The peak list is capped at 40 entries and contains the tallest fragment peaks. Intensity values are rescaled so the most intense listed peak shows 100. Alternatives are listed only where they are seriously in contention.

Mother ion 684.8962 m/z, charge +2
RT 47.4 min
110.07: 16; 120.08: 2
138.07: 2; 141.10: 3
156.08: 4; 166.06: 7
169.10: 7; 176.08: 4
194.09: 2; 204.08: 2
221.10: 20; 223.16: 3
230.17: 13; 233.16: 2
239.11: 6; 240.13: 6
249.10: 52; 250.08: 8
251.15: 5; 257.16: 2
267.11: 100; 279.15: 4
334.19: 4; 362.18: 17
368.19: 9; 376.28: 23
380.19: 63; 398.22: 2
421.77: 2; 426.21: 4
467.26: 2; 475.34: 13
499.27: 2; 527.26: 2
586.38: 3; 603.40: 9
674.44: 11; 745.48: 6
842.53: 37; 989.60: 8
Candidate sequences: {"EHLFPAAQVK(tmt)": "99%"}
PTMs: a TMT 6/10/11-plex tag on K10
Explained intensity: 87%
Bond coverage: 8 of 9
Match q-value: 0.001
Protein match: Short-chain specific acyl-CoA dehydrogenase, mitochondrial (ACADS, A0A5F9C8K0)
Species: Oryctolagus cuniculus
Assignments: 110.07 H immonium | 120.08 F immonium | 141.10 int PA-CO | 169.10 int PA | 223.16 int HL-CO | 230.17 whole tag | 239.11 a2 | 240.13 int PAA | 249.10 b2-H2O | 251.15 int HL | 267.11 b2 | 362.18 b3-H2O | 368.19 int PAAQ | 376.28 y1 | 380.19 b3 | 398.22 int HLF | 421.77 y6²⁺ | 467.26 int PAAQV | 475.34 y2 | 499.27 a4 | 527.26 b4 | 586.38 y3-NH3 | 603.40 y3 | 674.44 y4 | 745.48 y5 | 842.53 y6 | 989.60 y7

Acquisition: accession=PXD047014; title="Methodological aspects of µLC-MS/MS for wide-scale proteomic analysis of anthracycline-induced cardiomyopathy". The sample was sourced from Oryctolagus cuniculus. Conditions of this sample: strain: New Zealand White; material: left ventricular myocardium; tmt channels: daunorubicin-treated and saline control, 3 animals each. Protease for the digest: trypsin. How were the spectra acquired? On Q Exactive, using HCD.